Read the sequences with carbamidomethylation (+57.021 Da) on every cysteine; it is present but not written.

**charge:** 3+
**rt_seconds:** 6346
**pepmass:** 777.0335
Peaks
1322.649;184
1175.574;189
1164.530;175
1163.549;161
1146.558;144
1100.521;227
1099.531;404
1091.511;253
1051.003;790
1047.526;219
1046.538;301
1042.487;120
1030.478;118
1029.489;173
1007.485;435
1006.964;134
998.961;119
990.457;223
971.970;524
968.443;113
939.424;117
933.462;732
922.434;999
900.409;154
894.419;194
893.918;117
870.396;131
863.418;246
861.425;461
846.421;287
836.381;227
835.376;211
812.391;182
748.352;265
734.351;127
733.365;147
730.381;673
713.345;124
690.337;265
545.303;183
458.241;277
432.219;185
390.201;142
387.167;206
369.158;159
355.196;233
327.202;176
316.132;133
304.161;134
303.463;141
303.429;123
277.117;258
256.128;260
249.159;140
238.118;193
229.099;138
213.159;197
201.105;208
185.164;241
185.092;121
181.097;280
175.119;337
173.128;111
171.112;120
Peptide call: none found
Precursor neutral mass: 2328.079 Da

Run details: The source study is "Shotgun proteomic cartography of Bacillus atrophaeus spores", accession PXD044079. Organism of origin: Bacillus atrophaeus ATCC 9372. Sample details: strain: ATCC 9372; material: spores; extract: SDS-PAGE single band, trypsin digest. The digest was prepared with trypsin. The spectra were recorded on Q Exactive HF.